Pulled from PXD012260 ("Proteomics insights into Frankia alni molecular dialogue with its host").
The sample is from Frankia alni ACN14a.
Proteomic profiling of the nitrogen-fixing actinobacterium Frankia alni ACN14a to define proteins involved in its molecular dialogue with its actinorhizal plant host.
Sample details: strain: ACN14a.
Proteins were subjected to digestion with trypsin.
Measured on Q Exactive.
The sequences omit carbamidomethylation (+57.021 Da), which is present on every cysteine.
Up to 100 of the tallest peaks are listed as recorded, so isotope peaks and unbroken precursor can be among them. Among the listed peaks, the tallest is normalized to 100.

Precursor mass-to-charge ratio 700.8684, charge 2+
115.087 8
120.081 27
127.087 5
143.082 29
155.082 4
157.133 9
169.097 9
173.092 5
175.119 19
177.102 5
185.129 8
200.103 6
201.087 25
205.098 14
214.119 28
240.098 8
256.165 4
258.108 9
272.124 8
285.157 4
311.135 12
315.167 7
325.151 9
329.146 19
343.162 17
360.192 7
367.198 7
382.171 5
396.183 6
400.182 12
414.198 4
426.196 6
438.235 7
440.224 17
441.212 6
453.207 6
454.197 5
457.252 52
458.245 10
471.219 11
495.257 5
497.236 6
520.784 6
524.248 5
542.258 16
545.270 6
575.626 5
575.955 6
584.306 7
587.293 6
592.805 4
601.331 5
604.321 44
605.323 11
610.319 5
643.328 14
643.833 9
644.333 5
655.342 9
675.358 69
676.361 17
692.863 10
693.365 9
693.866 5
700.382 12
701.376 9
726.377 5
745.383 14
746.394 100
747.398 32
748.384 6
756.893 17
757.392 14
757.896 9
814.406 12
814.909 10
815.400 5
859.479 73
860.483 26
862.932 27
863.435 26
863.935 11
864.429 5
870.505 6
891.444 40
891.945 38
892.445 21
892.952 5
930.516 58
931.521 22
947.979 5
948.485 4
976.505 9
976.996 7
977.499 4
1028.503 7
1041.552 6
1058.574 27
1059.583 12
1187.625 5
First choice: AAAEQALAAFPNAR
Confidence: near certain
Modifications: none | Precursor mass error: +1.0 ppm | Bonds covered: 10 of 13 | Protein match: Methyltransferase (FRAAL3003, Q0RLF7) | Organism: Frankia alni | Precursor neutral mass: 1399.722 Da | Residues whose order the peaks leave open: P11-A13
Annotation: 115.087 (a2), 120.081 (imm. F), 143.082 (b2), 157.133 (int(AL-CO)), 173.092 (int(AE-CO)), 175.119 (y1), 185.129 (int(AL)), 200.103 (int(QA)), 201.087 (int(AE)), 214.119 (b3), 240.098 (int(EQ-H2O)), 256.165 (int(ALA)), 258.108 (int(EQ)), 272.124 (int(AAE)), 311.135 (int(AEQ-H2O)), 315.167 (a4), 325.151 (b4-H2O), 329.146 (int(AEQ)), 343.162 (b4), 400.182 (int(AAEQ)), 440.224 (y4-NH3), 453.207 (b5-H2O), 454.197 (b5-NH3), 457.252 (y4), 471.219 (b5), 524.248 (b6-H2O), 542.258 (b6), 587.293 (y5-NH3), 604.321 (y5), 605.323 (y5 M+1), 655.342 (b7), 675.358 (y6), 676.361 (y6 M+1), 726.377 (b8), 746.394 (y7), 747.398 (y7 M+1), 859.479 (y8), 860.483 (y8 M+1), 930.516 (y9), 931.521 (y9 M+1), 1058.574 (y10), 1059.583 (y10 M+1), 1187.625 (y11)